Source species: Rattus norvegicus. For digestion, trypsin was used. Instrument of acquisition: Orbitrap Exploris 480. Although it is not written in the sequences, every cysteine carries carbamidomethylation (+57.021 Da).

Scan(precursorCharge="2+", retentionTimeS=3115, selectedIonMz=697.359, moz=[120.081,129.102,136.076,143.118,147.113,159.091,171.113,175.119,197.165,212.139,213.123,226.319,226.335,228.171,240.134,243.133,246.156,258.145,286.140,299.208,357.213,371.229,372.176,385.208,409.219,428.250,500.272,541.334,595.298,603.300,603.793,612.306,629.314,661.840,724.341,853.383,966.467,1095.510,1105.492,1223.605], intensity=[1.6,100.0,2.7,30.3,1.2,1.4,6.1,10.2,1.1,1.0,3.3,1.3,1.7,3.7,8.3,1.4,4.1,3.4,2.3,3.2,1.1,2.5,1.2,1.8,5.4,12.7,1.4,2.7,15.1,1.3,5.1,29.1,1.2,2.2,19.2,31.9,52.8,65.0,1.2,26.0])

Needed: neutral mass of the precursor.
1392.703 Da [(m/z − 1.00728) × 2].

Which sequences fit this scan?
AVKELEEWYAR (99%)

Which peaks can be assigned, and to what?
y1+ = 175.119 | y2+ = 246.156 | y3+ = 409.219 | y4+ = 595.298 | y5+ = 724.341 | y6+ = 853.383 | y7+ = 966.467 | y8+ = 1095.510 | y9+ = 1223.605 | y9++ = 612.306 | y10++ = 661.840 | b2+ = 171.113 | b3+ = 299.208 | b4+ = 428.250 | b5+ = 541.334 | y9-H2O++ = 603.300 | y9-NH3++ = 603.793 | a2+ = 143.118 | internal VK = 228.171 | internal KE-H2O = 240.134 | internal EL = 243.133 | internal KE = 258.145 | internal VKE = 357.213 | internal KEL = 371.229 | internal ELE = 372.176 | internal KELE = 500.272 | Y immonium = 136.076 | W immonium = 159.091

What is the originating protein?
Clathrin light chain A (Clta, P08081), residues 139 to 149.

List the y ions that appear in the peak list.
y1, y2, y3, y4, y5, y6, y7, y8, y9 and y10.

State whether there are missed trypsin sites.
1, namely after K3.

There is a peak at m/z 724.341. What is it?
m/z 724.341 is due to y5+, that is, the last 5 residues (EWYAR), charge 1+.